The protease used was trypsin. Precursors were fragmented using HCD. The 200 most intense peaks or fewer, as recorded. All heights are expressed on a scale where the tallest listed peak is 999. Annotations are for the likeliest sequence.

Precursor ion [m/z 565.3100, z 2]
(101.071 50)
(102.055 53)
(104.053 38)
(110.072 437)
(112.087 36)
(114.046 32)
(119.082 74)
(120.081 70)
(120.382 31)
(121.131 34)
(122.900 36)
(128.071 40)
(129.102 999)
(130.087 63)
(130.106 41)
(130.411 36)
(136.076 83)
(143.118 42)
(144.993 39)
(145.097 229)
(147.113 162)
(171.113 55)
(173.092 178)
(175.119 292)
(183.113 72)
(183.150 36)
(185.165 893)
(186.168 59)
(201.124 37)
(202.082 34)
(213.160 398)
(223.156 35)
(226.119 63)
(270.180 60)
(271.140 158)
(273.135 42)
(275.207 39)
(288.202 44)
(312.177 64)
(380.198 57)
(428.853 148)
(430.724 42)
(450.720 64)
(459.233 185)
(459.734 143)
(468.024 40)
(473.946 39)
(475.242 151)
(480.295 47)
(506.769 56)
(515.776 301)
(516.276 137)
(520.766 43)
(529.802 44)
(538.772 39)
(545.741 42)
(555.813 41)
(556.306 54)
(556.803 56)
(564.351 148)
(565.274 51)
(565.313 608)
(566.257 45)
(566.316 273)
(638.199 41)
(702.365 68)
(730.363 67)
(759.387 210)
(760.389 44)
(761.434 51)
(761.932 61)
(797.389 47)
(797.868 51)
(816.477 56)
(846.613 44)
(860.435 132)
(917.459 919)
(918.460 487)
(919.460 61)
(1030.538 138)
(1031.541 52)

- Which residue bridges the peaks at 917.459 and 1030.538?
  Subtraction gives 113.079, which matches the residue mass of leucine or isoleucine (L/I) (113.084).

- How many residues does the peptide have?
  Peptide length = 10 residues.

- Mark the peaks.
  175.12 = y1 +R, 312.18 = y2 +H, 475.24 = y3 +Y, 702.37 = y5 +NL, 759.39 = y6 +G, 380.20 = y6²⁺, 860.44 = y7 +T, 430.72 = y7²⁺, 917.46 = y8 +G, 459.23 = y8²⁺, 1030.54 = y9 +L, 515.78 = y9²⁺, 213.16 = b2 +VL, 270.18 = b3 +G, 450.72 = y8-NH3²⁺, 506.77 = y9-H2O²⁺, 185.17 = a2, 556.31 = precursor-H2O²⁺, 556.80 = precursor-NH3²⁺, 565.31 = precursor²⁺, 143.12 = int. LG-CO, 171.11 = int. LG, 110.07 = H immonium, 112.09 = R-NH3 immonium, 136.08 = Y immonium, 186.17 = a2 13C, 459.73 = y8²⁺ 13C, 516.28 = y9²⁺ 13C, 760.39 = y6 13C, 918.46 = y8 13C, 919.46 = y8 13C2, 1031.54 = y9 13C

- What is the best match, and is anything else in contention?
    VLGTGNLYHR	99%

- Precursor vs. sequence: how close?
  We calculate m/z 565.3093, so the error is +1.3 ppm.

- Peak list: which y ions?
  y1, y2, y3, y5, y6, y7, y8 and y9.

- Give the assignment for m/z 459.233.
  That peak, m/z 459.233, is y8²⁺: the last 8 residues (GTGNLYHR), charge 2+.